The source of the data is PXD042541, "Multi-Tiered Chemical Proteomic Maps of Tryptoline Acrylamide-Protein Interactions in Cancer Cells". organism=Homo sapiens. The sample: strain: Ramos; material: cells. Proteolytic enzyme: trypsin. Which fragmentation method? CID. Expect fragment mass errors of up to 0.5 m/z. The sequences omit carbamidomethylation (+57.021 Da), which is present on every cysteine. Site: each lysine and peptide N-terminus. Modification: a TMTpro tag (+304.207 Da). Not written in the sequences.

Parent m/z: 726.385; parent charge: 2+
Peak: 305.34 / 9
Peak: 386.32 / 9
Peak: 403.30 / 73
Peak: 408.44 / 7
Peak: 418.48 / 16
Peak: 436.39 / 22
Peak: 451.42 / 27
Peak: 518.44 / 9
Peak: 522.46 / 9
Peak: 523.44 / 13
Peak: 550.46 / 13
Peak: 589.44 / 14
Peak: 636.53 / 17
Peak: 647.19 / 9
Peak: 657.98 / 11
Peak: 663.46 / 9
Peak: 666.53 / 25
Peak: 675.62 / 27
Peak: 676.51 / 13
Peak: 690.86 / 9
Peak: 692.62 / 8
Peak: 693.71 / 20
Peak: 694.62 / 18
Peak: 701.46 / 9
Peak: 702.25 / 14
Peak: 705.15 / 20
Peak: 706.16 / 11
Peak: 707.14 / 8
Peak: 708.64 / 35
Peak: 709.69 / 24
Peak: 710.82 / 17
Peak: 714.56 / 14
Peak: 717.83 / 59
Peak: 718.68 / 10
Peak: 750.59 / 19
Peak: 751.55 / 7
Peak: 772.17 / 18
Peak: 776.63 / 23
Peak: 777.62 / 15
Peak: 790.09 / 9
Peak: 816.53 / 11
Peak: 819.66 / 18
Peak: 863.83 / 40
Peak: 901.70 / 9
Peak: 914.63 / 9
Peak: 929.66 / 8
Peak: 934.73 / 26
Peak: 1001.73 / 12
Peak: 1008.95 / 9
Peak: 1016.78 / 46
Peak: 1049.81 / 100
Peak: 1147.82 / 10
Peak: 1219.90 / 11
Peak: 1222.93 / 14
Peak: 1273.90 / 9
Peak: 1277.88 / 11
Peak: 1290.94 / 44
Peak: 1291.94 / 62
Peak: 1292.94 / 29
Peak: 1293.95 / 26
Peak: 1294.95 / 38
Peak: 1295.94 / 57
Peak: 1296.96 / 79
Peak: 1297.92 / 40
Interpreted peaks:
403.30,y3 +NNR
518.44,y4 +D
589.44,y5 +A
816.53,y7 +NI
929.66,y8 +L
1016.78,y9 +S
436.39,b1 +M
523.44,b2 +S
636.53,b3 +L
750.59,b4 +N
863.83,b5 +I
934.73,b6 +A
1049.81,b7 +D
1277.88,b9 +NN
386.32,y3-NH3
408.44,a1
717.83,precursor-H2O++
751.55,b4 isotope
Peptide call: MSLNIADNNR
Estimated confidence: 0.99
Mods: only the fixed ones
Molecular formula: C53[13C]7H103N17[15N]2O20S
Calculated monoisotopic mass: 1450.7523 Da
Matched intensity: 35%
Cleavages seen: 8 of 9
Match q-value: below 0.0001
Protein's organism: Homo sapiens
Measured neutral mass: 1450.755 Da
Order not fixed by the main ion series: none